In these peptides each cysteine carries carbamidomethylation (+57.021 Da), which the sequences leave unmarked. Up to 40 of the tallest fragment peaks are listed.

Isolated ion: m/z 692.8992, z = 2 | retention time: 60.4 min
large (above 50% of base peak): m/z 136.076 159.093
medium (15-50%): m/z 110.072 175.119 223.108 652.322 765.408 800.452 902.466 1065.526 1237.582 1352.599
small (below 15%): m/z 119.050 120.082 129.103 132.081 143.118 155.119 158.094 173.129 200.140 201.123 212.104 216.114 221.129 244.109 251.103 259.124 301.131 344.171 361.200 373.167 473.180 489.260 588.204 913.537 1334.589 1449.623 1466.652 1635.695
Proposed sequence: AVMGILPLASGEVK
How sure: 60%
Marked peaks: y8 at 800.45; y1-H2O at 129.10; y9 at 913.54; a2 at 143.12

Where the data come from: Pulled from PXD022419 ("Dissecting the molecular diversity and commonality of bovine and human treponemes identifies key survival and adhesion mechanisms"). Conditions of this sample: material: cell pellet. Protease: trypsin. The spectra were recorded on Q Exactive.